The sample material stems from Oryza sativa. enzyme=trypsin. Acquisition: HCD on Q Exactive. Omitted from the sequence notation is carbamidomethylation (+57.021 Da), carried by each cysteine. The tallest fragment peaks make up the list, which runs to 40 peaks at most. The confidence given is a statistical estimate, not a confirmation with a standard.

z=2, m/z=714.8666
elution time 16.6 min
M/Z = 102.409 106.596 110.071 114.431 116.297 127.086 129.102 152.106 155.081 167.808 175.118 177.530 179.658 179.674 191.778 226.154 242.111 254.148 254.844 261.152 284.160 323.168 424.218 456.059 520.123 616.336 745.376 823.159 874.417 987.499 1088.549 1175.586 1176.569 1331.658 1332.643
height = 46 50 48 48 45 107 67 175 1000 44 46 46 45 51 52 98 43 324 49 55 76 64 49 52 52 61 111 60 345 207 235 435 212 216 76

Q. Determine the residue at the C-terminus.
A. That is arginine (R).

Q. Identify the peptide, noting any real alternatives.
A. PGVSTIEEK(cr)STGR
Match probability: 90%
Other candidates: none

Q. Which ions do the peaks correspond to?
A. 175.118 is y1 | 616.336 is y5 | 745.376 is y6 | 874.417 is y7 | 987.499 is y8 | 1088.549 is y9 | 1175.586 is y10 | 1331.658 is y12 | 155.081 is b2 | 254.148 is b3 | 323.168 is b4-H2O | 424.218 is b5-H2O | 127.086 is a2 | 226.154 is a3 | 284.160 is internal K(cr)S

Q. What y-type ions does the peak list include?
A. y1, y5, y6, y7, y8, y9, y10 and y12.

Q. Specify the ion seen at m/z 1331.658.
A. m/z 1331.658 is identified as y12, representing the last 12 residues (GVSTIEEKSTGR), charge 1+.

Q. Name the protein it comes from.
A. ATP synthase subunit beta, chloroplastic (atpB, P12085), residues 10 to 22; it is shared, with other genes numbering 2.

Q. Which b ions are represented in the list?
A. b2 and b3.